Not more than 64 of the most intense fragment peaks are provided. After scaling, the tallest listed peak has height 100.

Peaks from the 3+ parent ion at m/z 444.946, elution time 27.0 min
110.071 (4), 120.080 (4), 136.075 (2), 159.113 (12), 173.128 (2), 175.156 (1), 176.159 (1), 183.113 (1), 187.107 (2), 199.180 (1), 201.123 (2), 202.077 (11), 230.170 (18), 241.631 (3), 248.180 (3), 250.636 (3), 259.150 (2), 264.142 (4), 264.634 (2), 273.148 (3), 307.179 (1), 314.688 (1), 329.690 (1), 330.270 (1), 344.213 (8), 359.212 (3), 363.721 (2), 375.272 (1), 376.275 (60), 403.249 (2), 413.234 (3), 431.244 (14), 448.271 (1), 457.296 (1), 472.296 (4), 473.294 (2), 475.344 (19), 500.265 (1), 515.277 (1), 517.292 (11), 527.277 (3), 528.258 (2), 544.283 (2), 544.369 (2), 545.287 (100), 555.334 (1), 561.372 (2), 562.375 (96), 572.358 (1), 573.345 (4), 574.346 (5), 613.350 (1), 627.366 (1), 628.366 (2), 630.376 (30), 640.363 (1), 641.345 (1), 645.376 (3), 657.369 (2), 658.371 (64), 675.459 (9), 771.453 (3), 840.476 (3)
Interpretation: [TMT6plex]-NSNLISVK[TMT6plex] (high)
Matched intensity: 84%
Backbone bonds with an ion: 7 of 7
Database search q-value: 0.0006
Protein match: ATPase (EU348_20270, A0A411DST1)
Location: 49-56
Measured neutral mass: 1331.816 Da
Residues the ladder does not order: none
Fragment annotation:
545.287 b3
562.375 y3
658.371 b4
376.275 y1
630.376 a4
475.344 y2
230.170 whole tag
431.244 b2
159.113 int SV-CO
517.292 a3
675.459 y4
344.213 b1
527.277 b3-H2O
840.476 b6-H2O
413.234 b2-H2O
771.453 b5
544.369 y3-H2O
187.107 int SV
201.123 int IS
528.258 b3-NH3
173.128 int IS-CO
403.249 a2
641.345 b4-NH3
183.113 int IS-H2O
640.363 b4-H2O

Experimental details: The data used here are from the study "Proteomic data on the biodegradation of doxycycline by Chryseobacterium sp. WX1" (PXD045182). The origin of the sample is Chryseobacterium sp. P567. Sample details: strain: WX1; material: cells; time: 24 h; medium: doxycycline degradation medium. For digestion, trypsin was used. These are HCD spectra acquired on Orbitrap Exploris 480.